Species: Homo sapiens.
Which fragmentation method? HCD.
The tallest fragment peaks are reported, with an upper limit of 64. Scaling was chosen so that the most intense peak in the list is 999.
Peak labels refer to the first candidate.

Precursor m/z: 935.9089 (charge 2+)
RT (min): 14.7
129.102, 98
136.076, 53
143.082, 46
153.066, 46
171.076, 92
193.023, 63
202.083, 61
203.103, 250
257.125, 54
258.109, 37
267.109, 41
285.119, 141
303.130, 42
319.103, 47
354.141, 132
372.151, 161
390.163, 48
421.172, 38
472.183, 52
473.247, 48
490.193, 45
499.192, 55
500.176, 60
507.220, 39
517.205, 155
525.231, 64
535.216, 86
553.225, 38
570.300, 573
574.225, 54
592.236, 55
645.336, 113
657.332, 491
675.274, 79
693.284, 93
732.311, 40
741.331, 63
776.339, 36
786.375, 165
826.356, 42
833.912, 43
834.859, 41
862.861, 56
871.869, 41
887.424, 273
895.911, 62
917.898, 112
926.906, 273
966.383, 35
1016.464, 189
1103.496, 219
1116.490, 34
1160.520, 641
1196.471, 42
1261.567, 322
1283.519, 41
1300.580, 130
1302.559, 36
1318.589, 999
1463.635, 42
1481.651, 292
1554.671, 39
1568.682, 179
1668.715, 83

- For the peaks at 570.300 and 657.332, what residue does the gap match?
  Gap of 87.032 observed, consistent with residue mass 87.032 for serine (S).

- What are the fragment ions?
  203.103 = y2 +PS, 473.247 = y4 +RN, 570.300 = y5 +P, 657.332 = y6 +S, 786.375 = y7 +E, 887.424 = y8 +T, 1016.464 = y9 +E, 1103.496 = y10 +S, 1160.520 = y11 +G, 1261.567 = y12 +T, 1318.589 = y13 +G, 1481.651 = y14 +Y, 741.331 = y14++, 1568.682 = y15 +S, 202.083 = b3 +GGS, 303.130 = b4 +T, 390.163 = b5 +S, 553.225 = b6 +Y, 1554.671 = b16, 1668.715 = b17 +N, 834.859 = b17++, 1300.580 = y13-H2O, 1463.635 = y14-H2O, 776.339 = y15-NH3++, 285.119 = b4-H2O, 372.151 = b5-H2O, 535.216 = b6-H2O, 592.236 = b7-H2O, 693.284 = b8-H2O, 966.383 = b11-H2O, 1196.471 = b13-H2O, 525.231 = a6, 926.906 = parent-H2O++, 136.076 = immonium Y

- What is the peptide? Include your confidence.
  * GGSTSYGTGSETESPRNPS	99%

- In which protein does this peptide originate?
  Fibrinogen alpha chain (FGA, P02671), residues 272 to 290.

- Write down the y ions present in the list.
  y2, y4, y5, y6, y7, y8, y9, y10, y11, y12, y13, y14 and y15.

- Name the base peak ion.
  Peak m/z 1318.589 -> y13: the last 13 residues (GTGSETESPRNPS), charge 1+.

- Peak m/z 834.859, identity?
  The peak at m/z 834.859 is the ion b17++, which here means the first 17 residues (GGSTSYGTGSETESPRN), charge 2+.